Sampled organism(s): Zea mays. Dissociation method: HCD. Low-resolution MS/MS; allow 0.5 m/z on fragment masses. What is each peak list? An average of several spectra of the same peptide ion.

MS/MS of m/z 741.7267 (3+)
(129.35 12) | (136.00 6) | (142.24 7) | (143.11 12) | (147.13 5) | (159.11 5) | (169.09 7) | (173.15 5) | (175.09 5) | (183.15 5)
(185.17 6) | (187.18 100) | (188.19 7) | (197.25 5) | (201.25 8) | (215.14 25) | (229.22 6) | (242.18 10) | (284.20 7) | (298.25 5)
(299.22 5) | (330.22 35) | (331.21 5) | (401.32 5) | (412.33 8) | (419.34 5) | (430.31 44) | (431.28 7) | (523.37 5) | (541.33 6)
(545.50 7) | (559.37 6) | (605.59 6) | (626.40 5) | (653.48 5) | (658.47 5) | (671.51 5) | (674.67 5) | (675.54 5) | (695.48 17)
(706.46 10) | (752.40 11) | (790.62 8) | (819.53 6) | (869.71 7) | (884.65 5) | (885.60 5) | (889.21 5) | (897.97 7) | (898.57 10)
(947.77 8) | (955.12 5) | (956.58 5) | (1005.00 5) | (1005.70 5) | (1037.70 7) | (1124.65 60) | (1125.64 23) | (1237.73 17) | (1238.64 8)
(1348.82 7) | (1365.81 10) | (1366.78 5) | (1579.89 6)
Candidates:
* TIDVGGTTLQLPAHIFEPGEK (99%)
Monoisotopic mass: 2222.1583 Da; Share of listed intensity explained: 60%; Cleavages seen: 13 of 20
Fragment matches:
187.18 a(2)
1124.65 y(10)
430.31 y(4)
330.22 b(3)
215.14 b(2)
1125.64 y(10)+i
1237.73 y(11)
706.46 y(6)
1365.81 y(12)
1238.64 y(11)+i
412.33 y(4)-H2O
790.62 y(14)(2+)
947.77 y(18)(2+)
431.28 y(4)+i
869.71 y(16)(2+)
819.53 y(7)
1579.89 y(14)
559.37 y(5)
1005.00 y(19)(2+)
147.13 y(1)
1366.78 y(12)+i
956.58 y(8)
197.25 b(2)-H2O